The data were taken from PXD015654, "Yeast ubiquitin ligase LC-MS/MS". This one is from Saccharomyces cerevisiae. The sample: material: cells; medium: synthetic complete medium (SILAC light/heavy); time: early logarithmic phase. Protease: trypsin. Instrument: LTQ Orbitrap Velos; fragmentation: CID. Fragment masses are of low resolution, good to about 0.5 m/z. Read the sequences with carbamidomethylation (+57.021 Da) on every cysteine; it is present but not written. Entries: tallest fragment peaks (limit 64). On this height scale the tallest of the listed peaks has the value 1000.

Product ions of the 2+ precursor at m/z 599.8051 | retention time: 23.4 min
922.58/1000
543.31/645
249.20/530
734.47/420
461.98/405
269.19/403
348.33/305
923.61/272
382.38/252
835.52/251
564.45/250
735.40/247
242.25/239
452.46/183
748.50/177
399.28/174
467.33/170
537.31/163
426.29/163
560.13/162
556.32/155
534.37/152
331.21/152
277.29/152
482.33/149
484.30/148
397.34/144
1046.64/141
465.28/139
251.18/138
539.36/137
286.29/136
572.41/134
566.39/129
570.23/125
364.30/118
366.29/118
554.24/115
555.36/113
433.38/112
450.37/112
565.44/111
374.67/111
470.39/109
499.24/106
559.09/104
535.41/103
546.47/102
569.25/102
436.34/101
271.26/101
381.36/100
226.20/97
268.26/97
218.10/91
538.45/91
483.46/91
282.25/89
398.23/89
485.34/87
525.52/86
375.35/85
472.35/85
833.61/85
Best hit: LYSSHESIEK(+6)
Confidence: confident
Modified residues: a heavy SILAC label on K10 | Calculated monoisotopic mass: 1197.5973 Da | Precursor mass error: -1.4 ppm | Matched intensity: 35% | Protein match: Pantothenate kinase CAB1 (CAB1, Q04430) | Taxon: Saccharomyces cerevisiae | Neutral mass: 1197.596 Da
Marked peaks: a2 249.20; b2 277.29; y2 282.25; b3 364.30; b4-H2O 433.38; y8^2+ 461.98; y4 482.33; y9^2+ 543.31; y6 748.50; y7 835.52; y8 922.58; y8 isotope 923.61; b9 1046.64